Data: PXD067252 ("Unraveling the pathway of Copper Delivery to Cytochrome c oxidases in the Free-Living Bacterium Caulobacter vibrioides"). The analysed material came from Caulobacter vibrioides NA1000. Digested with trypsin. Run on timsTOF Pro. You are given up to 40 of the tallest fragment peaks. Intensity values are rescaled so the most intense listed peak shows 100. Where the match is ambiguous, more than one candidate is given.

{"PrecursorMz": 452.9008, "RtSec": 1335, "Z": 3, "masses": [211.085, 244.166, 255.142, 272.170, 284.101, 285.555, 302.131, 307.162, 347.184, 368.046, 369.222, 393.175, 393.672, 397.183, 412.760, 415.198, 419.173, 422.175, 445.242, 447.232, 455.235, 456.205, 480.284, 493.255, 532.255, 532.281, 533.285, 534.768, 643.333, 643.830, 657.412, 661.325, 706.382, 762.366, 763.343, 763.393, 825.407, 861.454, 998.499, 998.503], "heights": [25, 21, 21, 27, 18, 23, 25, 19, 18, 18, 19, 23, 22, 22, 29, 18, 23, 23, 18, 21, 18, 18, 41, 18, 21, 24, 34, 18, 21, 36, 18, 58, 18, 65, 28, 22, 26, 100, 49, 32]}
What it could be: {"ASISHVTEYPPR": "99%"}
Molecular formula: C60H93N17O19; Precursor mass error: -2.1 ppm; Bonds covered: 8 of 11; Protein: DUF2125 domain-containing protein (CCNA_02304, A0A0H3CBR5); Species: Caulobacter vibrioides; Precursor neutral mass: 1355.681 Da
Fragment annotation: {"y2": 272.170, "y3": 369.222, "y4": 532.281, "y5": 661.325, "y6": 762.366, "y7": 861.454, "y8": 998.503, "y11 2+": 643.333, "b8": 825.407, "y2-NH3": 255.142, "a3": 244.166, "parent-NH3 3+": 447.232}